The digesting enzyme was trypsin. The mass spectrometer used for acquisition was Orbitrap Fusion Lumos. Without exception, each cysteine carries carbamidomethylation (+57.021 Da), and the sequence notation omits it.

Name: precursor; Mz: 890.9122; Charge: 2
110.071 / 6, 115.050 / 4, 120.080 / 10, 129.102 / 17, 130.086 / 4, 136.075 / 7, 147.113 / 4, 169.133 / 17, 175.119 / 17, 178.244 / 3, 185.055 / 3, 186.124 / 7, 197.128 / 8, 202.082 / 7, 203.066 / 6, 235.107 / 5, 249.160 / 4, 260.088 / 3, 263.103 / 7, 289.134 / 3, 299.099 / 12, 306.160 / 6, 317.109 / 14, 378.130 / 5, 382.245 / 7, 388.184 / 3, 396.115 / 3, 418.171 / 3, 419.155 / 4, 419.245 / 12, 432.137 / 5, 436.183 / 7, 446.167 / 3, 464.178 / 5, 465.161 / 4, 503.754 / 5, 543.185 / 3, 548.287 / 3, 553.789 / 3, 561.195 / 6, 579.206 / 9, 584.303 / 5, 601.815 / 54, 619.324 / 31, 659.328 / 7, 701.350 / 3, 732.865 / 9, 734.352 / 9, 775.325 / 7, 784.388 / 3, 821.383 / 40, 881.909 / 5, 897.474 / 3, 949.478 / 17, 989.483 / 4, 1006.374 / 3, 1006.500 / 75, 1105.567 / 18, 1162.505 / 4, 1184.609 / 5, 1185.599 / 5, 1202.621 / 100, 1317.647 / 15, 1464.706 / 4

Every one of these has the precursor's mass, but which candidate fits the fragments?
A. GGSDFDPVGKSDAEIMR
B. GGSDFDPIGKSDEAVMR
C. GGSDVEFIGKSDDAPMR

The answer is GGSDFDPVGKSDAEIMR, option A.

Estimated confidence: 0.99
Fragment ions:
115.050  b2
120.080  imm F
169.133  PV-CO internal
175.119  y1
185.055  SD-H2O internal
186.124  GK internal
197.128  PV internal
202.082  b3
203.066  SD internal
235.107  DF-CO internal
260.088  GSD internal
263.103  DF internal
289.134  y2-NH3
299.099  b4-H2O
306.160  y2
317.109  b4
378.130  DFD internal
382.245  PVGK internal
388.184  GKSD internal
419.245  y3
436.183  a5
446.167  b5-H2O
464.178  b5
465.161  SDFD internal
503.754  y9++
548.287  y4
561.195  b6-H2O
579.206  b6
584.303  PVGKSD internal
601.815  y11++
619.324  y5
659.328  y12++
732.865  y13++
734.352  y6
775.325  b8
821.383  y7
881.909  precursor-H2O++
949.478  y8
1006.500  y9
1105.567  y10
1162.505  b12
1184.609  y11-H2O
1185.599  y11-NH3
1202.621  y11
1317.647  y12
1464.706  y13